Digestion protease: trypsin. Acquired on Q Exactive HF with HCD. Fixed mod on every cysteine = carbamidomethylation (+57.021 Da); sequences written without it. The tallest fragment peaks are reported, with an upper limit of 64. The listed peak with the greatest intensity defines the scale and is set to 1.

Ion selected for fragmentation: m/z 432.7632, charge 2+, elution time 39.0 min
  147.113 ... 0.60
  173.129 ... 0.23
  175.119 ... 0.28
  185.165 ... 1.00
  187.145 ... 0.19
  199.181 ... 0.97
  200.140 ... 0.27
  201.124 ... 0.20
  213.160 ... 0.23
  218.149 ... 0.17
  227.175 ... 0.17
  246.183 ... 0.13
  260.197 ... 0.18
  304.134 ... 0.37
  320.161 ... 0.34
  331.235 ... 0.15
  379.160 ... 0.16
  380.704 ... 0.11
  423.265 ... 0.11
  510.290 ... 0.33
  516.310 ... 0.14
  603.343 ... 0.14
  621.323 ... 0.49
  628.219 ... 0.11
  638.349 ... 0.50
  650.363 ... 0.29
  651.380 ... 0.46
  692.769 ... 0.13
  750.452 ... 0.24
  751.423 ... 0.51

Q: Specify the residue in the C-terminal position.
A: Lysine, written K.

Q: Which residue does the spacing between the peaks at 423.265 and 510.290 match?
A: Subtraction gives 87.025, which matches the residue mass of serine (S) (87.032).

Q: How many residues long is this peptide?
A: A total of 7 residues.

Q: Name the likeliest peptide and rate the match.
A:
  LLQSYLK, probability 0.99

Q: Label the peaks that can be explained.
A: y1 (147.113), a2 (199.181), b2 (227.175), y2 (260.197), QSY internal (379.160), y3 (423.265), y4 (510.290), y5-NH3 (621.323), y5 (638.349)

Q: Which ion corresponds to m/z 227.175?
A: Peak at m/z 227.175, assigned b2: the first 2 residues (LL), charge 1+.